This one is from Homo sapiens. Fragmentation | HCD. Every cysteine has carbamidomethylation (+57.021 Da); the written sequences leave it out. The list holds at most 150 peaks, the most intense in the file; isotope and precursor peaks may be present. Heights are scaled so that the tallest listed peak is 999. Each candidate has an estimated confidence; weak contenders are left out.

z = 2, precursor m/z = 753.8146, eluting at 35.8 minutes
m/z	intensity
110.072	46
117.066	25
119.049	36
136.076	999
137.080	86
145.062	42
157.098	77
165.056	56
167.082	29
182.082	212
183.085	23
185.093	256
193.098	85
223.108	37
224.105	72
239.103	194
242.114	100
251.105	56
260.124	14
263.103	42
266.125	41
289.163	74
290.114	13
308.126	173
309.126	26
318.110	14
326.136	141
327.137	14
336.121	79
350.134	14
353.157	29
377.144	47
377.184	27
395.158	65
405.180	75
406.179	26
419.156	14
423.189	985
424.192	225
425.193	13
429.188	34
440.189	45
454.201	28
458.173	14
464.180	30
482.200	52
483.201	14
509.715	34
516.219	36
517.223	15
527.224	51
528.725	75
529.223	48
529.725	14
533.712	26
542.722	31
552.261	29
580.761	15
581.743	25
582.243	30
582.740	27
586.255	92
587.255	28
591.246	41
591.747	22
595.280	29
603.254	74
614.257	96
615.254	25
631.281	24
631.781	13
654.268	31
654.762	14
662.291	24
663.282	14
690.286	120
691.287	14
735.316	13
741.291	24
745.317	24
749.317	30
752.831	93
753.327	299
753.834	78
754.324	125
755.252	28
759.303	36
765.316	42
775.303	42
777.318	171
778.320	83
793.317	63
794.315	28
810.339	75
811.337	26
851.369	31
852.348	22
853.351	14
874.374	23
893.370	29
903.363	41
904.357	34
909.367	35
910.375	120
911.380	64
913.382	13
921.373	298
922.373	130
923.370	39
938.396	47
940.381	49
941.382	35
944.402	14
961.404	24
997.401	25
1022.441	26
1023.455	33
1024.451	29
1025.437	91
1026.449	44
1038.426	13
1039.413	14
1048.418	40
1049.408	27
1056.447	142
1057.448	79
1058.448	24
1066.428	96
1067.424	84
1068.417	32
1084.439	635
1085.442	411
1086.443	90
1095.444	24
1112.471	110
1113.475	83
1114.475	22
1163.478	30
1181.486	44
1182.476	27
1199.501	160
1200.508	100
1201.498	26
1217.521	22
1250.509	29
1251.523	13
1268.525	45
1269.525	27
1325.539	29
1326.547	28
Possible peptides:
#1 SGYSSSSHQYPSGY | high
Calculated monoisotopic mass: 1505.6059 Da | Intensity explained: 71% | From protein: Serine/threonine-protein kinase PAK 5 (PAK5, Q9P286) | Location: 364-377 | Stretches of unproven order: S1-G2
Fragment assignments: 136.076 immonium Y, 423.189 y4, 1084.439 b10, 1085.442 b10+i, 921.373 b9, 185.093 int PS, 424.192 y4+i, 182.082 y1, 239.103 y2, 308.126 b3, 1199.501 y11, 1056.447 a10, 326.136 y3, 922.373 b9+i, 1112.471 y10, 242.114 int PSG, 1200.508 y11+i, 1066.428 b10-H2O, 586.255 y5, 1025.437 y9, 1086.443 b10+2i, 137.080 immonium Y+i, 1067.424 b10-H2O+i, 1113.475 y10+i, 1057.448 a10+i, 157.098 int PS-CO, 405.180 y4-H2O, 224.105 int PSG-H2O, 395.158 b4, 793.317 b8, 251.105 int YS, 377.144 b4-H2O, 938.396 y8, 110.072 immonium H, 440.189 int SSHQ, 1268.525 b12, 1181.486 b11, 1026.449 y9+i, 775.303 b8-H2O, 145.062 b2, 765.316 a8, 591.246 b11²⁺, 903.363 b9-H2O, 266.125 int HQ, 923.370 b9+2i, 223.108 int YS-CO, 516.219 int SHQY, 429.188 int HQY, 654.268 b13-H2O²⁺, 542.722 b10²⁺, 851.369 y7, 1163.478 b11-H2O, 582.243 b11-H2O²⁺, 464.180 b5-H2O, 167.082 int PS-H2O, 1250.509 b12-H2O, 353.157 int SHQ, 1325.539 b13, 794.315 b8+i, 587.255 y5+i, 1326.547 b13+i, 1269.525 b12+i, 582.740 b11-H2O²⁺+i, 309.126 b3+i, 533.712 b10-H2O²⁺, 117.066 a2, 1095.444 y10-NH3, 1058.448 a10+2i, 183.085 y1+i, 1114.475 y10+2i, 591.747 b11²⁺+i, 517.223 int SHQY+i, 663.282 b13²⁺, 327.137 y3+i, 290.114 b3-H2O, 425.193 y4+2i, 1251.523 b12-H2O+i